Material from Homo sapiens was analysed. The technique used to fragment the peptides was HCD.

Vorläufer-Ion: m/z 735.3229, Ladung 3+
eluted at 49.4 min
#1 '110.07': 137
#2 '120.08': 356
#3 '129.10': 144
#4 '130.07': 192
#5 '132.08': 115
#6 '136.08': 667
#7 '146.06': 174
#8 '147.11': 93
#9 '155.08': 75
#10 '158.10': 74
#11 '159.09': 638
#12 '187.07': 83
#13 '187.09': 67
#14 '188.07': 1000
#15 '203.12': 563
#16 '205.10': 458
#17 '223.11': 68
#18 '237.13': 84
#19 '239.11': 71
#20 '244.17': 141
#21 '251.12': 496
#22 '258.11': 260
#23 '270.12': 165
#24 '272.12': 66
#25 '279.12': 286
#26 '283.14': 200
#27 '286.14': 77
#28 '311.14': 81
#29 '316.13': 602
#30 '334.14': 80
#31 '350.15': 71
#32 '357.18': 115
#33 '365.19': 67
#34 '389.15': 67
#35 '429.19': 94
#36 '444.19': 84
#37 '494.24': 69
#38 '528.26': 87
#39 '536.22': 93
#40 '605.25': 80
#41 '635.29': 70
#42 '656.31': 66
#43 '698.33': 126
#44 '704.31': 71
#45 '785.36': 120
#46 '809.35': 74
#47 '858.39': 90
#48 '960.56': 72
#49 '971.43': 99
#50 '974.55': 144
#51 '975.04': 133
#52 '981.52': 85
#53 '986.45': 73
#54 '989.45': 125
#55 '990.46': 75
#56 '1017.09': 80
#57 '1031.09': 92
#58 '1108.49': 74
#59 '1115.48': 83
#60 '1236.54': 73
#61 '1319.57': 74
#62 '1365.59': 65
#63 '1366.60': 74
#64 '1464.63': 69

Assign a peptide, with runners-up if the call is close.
{"FMAGEVSYGSWYQHVQEW": "near certain, 99%"}

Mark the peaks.
110.07 immonium H, 120.08 immonium F, 136.08 immonium Y, 159.09 immonium W, 187.07 internal GE, 187.09 y1-H2O, 205.10 y1, 237.13 internal HV, 251.12 a2, 258.11 internal QE, 279.12 b2, 286.14 internal GEV, 316.13 y2-H2O, 334.14 y2, 350.15 b3, 357.18 internal VQE, 365.19 internal QHV, 389.15 internal MAGE, 429.19 internal YQH, 444.19 y3-H2O, 494.24 internal HVQE, 528.26 internal YQHV, 536.22 b5, 635.29 b6, 698.33 y5, 704.31 b7-H2O, 809.35 y6-NH3, 971.43 y7-H2O, 989.45 y7, 1319.57 y10, 1464.63 y11-H2O